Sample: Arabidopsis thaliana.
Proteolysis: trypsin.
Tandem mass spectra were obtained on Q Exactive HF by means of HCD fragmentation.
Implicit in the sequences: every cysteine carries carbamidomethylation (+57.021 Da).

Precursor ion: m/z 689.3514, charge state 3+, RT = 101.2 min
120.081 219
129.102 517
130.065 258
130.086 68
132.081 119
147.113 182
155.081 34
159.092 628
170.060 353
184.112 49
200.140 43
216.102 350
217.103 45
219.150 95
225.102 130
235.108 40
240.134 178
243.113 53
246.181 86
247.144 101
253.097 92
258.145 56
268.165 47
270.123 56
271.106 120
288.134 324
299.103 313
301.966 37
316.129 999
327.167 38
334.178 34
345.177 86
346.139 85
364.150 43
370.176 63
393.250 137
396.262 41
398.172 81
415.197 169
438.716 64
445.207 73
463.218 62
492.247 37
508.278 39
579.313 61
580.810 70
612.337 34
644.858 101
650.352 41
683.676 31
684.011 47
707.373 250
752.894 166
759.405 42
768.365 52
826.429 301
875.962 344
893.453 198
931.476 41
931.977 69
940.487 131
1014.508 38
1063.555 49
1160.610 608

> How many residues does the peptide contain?
Peptide length = 18 residues.

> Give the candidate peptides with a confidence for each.
#1 WEVFSEKPGIWGAADFVK (prob. 0.99)

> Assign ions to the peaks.
120.081 imm(F)
129.102 y1-H2O
130.086 y1-NH3
147.113 y1
155.081 internal PG
159.092 imm(W)
219.150 internal VF-CO
235.108 internal FS
240.134 internal EK-H2O
246.181 y2
247.144 internal VF
258.145 internal EK
268.165 internal PGI
288.134 a2
316.129 b2
327.167 internal SEK-H2O
334.178 internal VFS
345.177 internal SEK
346.139 internal FSE-H2O
364.150 internal FSE
393.250 y3
396.262 internal KPGI
415.197 b3
438.716 y8-NH3^2
445.207 b7-NH3^2
463.218 internal EVFS
492.247 internal FSEK
508.278 y4
579.313 y5
580.810 y11^2
644.858 y12^2
650.352 y6
683.676 precursor-NH3^3
684.011 precursor-NH3^3 iso1
707.373 y7
752.894 y14^2
826.429 y15^2
875.962 y16^2
893.453 y8
931.476 y17-H2O^2
931.977 y17-NH3^2
940.487 y17^2
1063.555 y10
1160.610 y11

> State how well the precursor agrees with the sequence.
Theoretical m/z 689.3509; mass error +0.7 ppm.

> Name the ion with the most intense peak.
m/z 316.129 is identified as b2, representing the first 2 residues (WE), charge 1+.